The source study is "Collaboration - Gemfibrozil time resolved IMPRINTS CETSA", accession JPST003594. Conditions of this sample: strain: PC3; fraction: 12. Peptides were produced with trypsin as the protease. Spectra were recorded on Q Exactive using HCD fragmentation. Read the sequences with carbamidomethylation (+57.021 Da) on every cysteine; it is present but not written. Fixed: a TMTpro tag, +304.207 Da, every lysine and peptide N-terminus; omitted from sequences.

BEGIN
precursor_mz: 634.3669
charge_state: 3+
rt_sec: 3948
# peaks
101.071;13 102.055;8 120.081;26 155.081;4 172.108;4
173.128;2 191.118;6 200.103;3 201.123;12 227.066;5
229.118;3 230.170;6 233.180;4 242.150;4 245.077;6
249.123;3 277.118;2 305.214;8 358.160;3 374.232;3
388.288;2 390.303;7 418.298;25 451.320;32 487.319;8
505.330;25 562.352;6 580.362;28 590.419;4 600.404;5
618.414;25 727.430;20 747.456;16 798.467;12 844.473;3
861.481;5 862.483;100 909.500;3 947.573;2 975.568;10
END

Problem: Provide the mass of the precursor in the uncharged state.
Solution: With 1.00728 as the proton mass, (m/z − 1.00728) × 3 = 1900.079 Da.

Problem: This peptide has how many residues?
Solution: Its length is 11 residues.

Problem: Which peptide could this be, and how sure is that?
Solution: ISLEDIQAFEK
Certainty: 99%

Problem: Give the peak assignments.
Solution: 862.483 b5, 451.320 y1, 580.362 y2, 120.081 imm F, 505.330 b2, 418.298 b1, 618.414 b3, 727.430 y3, 747.456 b4, 101.071 imm Q, 201.123 internal SL, 798.467 y4, 975.568 b6, 102.055 imm E, 305.214 whole tag, 487.319 b2-H2O, 390.303 a1, 562.352 y2-H2O, 245.077 internal ED, 227.066 internal ED-H2O, 600.404 b3-H2O, 172.108 internal QA-CO, 242.150 internal IQ, 590.419 a3, 249.123 internal FE-CO, 844.473 b5-H2O, 358.160 internal LED, 200.103 internal QA, 909.500 y5-NH3, 229.118 internal DI, 947.573 a6, 277.118 internal FE, 173.128 internal SL-CO